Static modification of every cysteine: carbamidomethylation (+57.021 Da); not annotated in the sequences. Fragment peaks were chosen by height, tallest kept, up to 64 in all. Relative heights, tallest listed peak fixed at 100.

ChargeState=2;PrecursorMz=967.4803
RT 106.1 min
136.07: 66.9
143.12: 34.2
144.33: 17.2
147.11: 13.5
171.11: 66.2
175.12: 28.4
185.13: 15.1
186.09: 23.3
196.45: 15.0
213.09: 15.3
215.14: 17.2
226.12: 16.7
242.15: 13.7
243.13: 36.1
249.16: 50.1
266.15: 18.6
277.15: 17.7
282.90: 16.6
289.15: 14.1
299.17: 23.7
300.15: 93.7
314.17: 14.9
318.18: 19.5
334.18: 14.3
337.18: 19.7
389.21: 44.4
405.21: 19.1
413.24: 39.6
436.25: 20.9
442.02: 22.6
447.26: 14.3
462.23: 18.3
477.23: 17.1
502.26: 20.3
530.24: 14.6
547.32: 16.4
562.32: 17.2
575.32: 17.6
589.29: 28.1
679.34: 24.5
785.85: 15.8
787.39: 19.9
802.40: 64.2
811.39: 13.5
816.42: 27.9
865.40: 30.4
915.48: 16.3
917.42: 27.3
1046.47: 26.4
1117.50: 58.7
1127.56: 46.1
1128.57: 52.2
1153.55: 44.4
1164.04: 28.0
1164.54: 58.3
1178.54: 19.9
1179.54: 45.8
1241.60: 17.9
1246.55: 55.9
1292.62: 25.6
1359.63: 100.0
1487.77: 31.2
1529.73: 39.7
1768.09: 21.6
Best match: YLQGILEAEDGGVSPTER (confident)
PTMs: none
Precursor mass error: +1.6 ppm
Explained intensity: 39%
Bond coverage: 13 of 17
Protein: PDZ and LIM domain protein 4 (PDLIM4, A0A671X9F8)
Position in protein: 272-289
Measured neutral mass: 1932.946 Da
Order taken from the database: Y1-L2, G11-V13, T16-E17
Marked peaks: immonium Y (136.07), y1 (175.12), a2 (249.16), b2 (277.15), internal-LQG (299.17), internal-LEA (314.17), b3 (405.21), internal-GILE (413.24), b4 (462.23), y4 (502.26), a5 (547.32), b5 (575.32), y5 (589.29), y8 (802.40), y9 (917.42), y10 (1046.47), y11 (1117.50), y12 (1246.55), y13 (1359.63), b15 (1529.73)

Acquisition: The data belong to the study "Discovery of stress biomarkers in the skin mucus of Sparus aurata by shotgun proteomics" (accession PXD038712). Sample: Sparus aurata. The sample: material: skin mucus; treatment: hypoxia. Digestion: trypsin. These spectra were measured on Q Exactive.